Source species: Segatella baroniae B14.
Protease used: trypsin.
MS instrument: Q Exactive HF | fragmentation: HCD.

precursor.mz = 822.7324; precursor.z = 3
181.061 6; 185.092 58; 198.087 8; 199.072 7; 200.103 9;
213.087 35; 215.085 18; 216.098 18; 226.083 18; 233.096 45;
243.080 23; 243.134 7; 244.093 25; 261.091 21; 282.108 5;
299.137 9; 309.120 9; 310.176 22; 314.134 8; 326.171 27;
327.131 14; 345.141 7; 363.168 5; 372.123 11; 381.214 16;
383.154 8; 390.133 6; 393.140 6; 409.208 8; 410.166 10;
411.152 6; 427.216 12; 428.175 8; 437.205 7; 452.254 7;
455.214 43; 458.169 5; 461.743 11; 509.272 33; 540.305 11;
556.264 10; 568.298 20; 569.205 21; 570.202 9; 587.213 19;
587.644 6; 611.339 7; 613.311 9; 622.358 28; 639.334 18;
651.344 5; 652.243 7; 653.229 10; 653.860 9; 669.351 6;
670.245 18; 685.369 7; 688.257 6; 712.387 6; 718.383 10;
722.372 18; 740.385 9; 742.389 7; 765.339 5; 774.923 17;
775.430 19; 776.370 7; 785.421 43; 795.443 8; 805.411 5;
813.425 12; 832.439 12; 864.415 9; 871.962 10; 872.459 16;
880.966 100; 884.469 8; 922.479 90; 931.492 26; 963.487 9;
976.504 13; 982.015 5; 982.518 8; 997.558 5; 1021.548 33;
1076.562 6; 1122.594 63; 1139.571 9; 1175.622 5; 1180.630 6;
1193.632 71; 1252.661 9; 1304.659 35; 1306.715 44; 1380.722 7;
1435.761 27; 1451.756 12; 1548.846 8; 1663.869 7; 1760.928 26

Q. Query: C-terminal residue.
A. K, lysine.

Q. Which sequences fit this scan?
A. {"EMENTTPDLELATVHYLGAAYK": 0.99}

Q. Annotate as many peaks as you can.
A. 310.176 (y2), 381.214 (y3), 452.254 (y4), 509.272 (y5), 622.358 (y6), 785.421 (y7), 922.479 (y8), 461.743 (y8²⁺), 1021.548 (y9), 1122.594 (y10), 1193.632 (y11), 1306.715 (y12), 653.860 (y12²⁺), 1435.761 (y13), 718.383 (y13²⁺), 1548.846 (y14), 774.923 (y14²⁺), 1663.869 (y15), 832.439 (y15²⁺), 1760.928 (y16), 880.966 (y16²⁺), 931.492 (y17²⁺), 982.015 (y18²⁺), 261.091 (b2), 390.133 (b3), 1175.622 (y11-H2O), 871.962 (y16-H2O²⁺), 872.459 (y16-NH3²⁺), 243.080 (b2-H2O), 372.123 (b3-H2O), 587.213 (b5-H2O), 688.257 (b6-H2O), 233.096 (a2), 185.092 (int. PD-CO), 198.087 (int. NT-H2O), 200.103 (int. GAA), 213.087 (int. PD), 216.098 (int. NT), 226.083 (int. EN-H2O), 243.134 (int. LE), 244.093 (int. EN), 314.134 (int. TPD), 326.171 (int. PDL), 327.131 (int. ENT-H2O), 345.141 (int. ENT), 363.168 (int. GAAY), 427.216 (int. TPDL), 455.214 (int. PDLE), 568.298 (int. PDLEL), 639.334 (int. PDLELA), 775.430 (y14²⁺+i), 982.518 (y18²⁺+i)

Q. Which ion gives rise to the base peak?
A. The peak at m/z 880.966 is assigned to y16²⁺, which represents the last 16 residues (PDLELATVHYLGAAYK), charge 2+.

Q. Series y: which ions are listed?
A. y2, y3, y4, y5, y6, y7, y8, y9, y10, y11, y12, y13, y14, y15, y16, y17 and y18.